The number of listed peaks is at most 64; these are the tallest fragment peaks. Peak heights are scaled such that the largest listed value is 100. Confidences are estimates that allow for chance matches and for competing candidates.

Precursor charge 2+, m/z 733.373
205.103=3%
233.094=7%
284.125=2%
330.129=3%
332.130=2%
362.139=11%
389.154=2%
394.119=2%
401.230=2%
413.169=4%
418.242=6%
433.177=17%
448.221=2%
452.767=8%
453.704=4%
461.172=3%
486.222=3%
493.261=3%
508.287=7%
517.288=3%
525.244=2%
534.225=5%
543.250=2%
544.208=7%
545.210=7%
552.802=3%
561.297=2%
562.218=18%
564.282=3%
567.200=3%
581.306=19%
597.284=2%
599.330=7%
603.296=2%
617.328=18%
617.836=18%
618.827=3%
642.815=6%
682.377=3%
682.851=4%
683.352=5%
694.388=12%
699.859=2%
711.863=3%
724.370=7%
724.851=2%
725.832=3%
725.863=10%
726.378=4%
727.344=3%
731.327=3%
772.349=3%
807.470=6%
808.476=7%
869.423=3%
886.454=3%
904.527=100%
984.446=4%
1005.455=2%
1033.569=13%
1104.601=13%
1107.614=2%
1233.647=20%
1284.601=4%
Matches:
1) TMEAEPIIYKDR	secure
PTMs: none
Calculated monoisotopic mass: 1464.7283 Da
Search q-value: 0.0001
Measured neutral mass: 1464.731 Da
Fragment matches: a2 (205.103); b2 (233.094); int EAE (330.129); int MEA (332.130); b3 (362.139); y3 (418.242); b4 (433.177); y7^2 (452.767); int MEAE (461.172); y8-H2O^2 (508.287); y8^2 (517.288); a5 (534.225); b5-H2O (544.208); y9^2 (552.802); b5 (562.218); y4-NH3 (564.282); y4 (581.306); y10^2 (617.328); y11^2 (682.851); y11^2 13C (683.352); y5 (694.388); precursor-H2O^2 (724.370); precursor-NH3^2 (724.851); b7 (772.349); y6 (807.470); y7 (904.527); y8 (1033.569); y9 (1104.601); y10 (1233.647)

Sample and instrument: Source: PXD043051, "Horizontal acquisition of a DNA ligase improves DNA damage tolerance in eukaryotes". In terms of species, the sample is from Adineta vaga. Sample conditions: material: whole animal soluble protein extract. Enzyme used for proteolysis: trypsin. Note that the instrument was timsTOF Pro.